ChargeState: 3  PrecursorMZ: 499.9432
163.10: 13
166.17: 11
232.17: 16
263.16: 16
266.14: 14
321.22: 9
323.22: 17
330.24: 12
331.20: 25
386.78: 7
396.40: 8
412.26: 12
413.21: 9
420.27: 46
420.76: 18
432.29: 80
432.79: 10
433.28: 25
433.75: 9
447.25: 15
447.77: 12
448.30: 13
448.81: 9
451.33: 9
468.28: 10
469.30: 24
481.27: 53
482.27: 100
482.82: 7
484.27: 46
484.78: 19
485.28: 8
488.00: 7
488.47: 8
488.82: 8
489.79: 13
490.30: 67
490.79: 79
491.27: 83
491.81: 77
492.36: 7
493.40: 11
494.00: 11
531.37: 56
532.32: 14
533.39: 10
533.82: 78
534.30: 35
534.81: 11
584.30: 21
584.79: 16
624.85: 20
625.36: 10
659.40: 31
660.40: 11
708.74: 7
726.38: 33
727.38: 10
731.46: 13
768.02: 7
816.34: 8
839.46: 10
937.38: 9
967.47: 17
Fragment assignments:
* 232.17 = y2+
* 331.20 = y3+
* 166.17 = y3++
* 432.29 = y4+
* 531.37 = y5+
* 266.14 = y5++
* 659.40 = y6+
* 330.24 = y6++
* 386.78 = y7++
* 451.33 = y8++
* 468.28 = b1+
* 726.38 = b3+
* 839.46 = b4+
* 420.27 = b4++
* 967.47 = b5+
* 484.27 = b5++
* 533.82 = b6++
* 584.30 = b7++
* 624.85 = b8-H2O++
* 494.00 = p-H2O+++
* 532.32 = y5+ isotope
* 660.40 = y6+ isotope
* 727.38 = b3+ isotope
Proposed peptide: (+304.21)-YEELQVTVGR
Confidence: high, 99%
Mods: an iTRAQ 8-plex tag on the N-terminus | Formula: C59[13C]7H108N17[15N]O21 | Monoisotopic mass: 1496.8142 Da | Explained intensity: 40% | Bond coverage: 8 of 9 | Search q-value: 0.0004 | Taxon: Homo sapiens | Measured neutral mass: 1496.808 Da | Order taken from the database: G9-R10

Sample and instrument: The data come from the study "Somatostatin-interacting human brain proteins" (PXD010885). The material is from Homo sapiens. Affinity capture interactome study identifying human brain proteins that bind somatostatin. Biotinylated SST28, SST14 and a truncated control peptide (SST14Δ7–10) were used as baits on streptavidin beads with frontal lobe extracts from three non-dementia brains; eluates were iTRAQ 8-plex labelled and pooled for relative quantitation. The sample: material: brain frontal lobe extract; clinical group: non-dementia postmortem; extract: streptavidin affinity capture eluate with biotinylated somatostatin peptide baits; mixed baits: SST28, SST14, SST14Δ7–10 control. The peptides result from digestion with trypsin. The mass spectrometer used was Orbitrap Fusion ETD, with CID as the fragmentation method. Fragments were measured at unit resolution, so match them within 0.5 m/z.